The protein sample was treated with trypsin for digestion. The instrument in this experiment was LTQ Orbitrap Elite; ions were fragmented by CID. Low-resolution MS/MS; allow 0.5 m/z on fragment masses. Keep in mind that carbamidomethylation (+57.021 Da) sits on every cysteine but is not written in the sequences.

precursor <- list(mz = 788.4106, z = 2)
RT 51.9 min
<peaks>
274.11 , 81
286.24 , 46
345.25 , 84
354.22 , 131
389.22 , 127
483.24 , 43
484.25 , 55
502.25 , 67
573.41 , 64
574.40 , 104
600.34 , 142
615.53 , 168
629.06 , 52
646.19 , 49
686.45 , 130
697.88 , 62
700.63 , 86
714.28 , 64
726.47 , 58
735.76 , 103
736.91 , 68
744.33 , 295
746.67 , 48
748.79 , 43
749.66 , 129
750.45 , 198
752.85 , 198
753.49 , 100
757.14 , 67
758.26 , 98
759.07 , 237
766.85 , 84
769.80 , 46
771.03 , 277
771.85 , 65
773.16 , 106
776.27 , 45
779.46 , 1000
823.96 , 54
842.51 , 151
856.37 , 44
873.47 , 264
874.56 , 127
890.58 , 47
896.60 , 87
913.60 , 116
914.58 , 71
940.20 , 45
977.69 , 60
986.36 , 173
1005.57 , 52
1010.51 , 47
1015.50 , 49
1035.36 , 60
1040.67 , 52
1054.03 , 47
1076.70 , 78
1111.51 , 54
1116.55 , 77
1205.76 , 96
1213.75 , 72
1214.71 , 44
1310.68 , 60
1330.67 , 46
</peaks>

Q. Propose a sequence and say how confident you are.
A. QNQEYQVLLDVRA 0.99

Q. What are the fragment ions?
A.
m/z 345.25: y3
m/z 354.22: b3-NH3
m/z 483.24: b4-NH3
m/z 573.41: y5
m/z 646.19: b5-NH3
m/z 686.45: y6
m/z 779.46: parent-H2O 2+
m/z 873.47: b7-NH3
m/z 874.56: b7-NH3 M+1
m/z 890.58: b7
m/z 896.60: y8-NH3
m/z 913.60: y8
m/z 914.58: y8 M+1
m/z 986.36: b8-NH3
m/z 1076.70: y9
m/z 1116.55: b9
m/z 1205.76: y10
m/z 1213.75: b10-H2O
m/z 1330.67: b11